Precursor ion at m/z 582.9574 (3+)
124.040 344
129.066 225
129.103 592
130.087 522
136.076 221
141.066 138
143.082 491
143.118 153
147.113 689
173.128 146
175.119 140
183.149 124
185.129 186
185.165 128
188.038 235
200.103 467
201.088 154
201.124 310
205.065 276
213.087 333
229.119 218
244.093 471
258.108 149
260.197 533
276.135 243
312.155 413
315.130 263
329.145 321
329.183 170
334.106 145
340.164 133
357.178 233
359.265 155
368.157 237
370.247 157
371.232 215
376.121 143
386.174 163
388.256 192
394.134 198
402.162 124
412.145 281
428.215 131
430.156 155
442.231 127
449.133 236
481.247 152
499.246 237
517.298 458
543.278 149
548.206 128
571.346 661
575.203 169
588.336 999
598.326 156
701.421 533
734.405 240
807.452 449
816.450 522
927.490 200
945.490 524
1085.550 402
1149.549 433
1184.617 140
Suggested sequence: AAGADLVGM(ox)EDLAEQIK
P(correct): 99%
Other contenders: n/a
PTMs: oxidation on M9 | Monoisotopic mass: 1745.8506 Da | Precursor error: -0.1 ppm | Share of listed intensity explained: 65% | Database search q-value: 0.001 | Precursor neutral mass: 1745.850 Da | Stretches of unproven order: A4-V7, G8-M9
Peak labels: 147.113 -> y1 | 260.197 -> y2 | 388.256 -> y3 | 517.298 -> y4 | 588.336 -> y5 | 701.421 -> y6 | 816.450 -> y7 | 945.490 -> y8 | 1149.549 -> y10 | 143.082 -> b2 | 200.103 -> b3 | 598.326 -> b7 | 129.103 -> y1-H2O | 130.087 -> y1-NH3 | 370.247 -> y3-H2O | 371.232 -> y3-NH3 | 927.490 -> y8-H2O | 1085.550 -> y10-CH4SO | 1184.617 -> y11-CH4SO | 368.157 -> b5-H2O | 481.247 -> b6-H2O | 129.066 -> int(AG) | 185.129 -> int(LA) | 201.088 -> int(AE) | 201.124 -> int(DL-CO) | 205.065 -> int(GM(ox)) | 229.119 -> int(DL) | 244.093 -> int(GAD) | 258.108 -> int(EQ) | 315.130 -> int(AGAD) | 329.145 -> int(AEQ) | 334.106 -> int(GM(ox)E) | 357.178 -> int(GADL) | 442.231 -> int(LAEQ) | 449.133 -> int(GM(ox)ED)

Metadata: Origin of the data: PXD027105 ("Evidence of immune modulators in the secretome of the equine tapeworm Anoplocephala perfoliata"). Peptides were generated by digestion with trypsin. Tandem mass spectra were obtained on Q Exactive HF.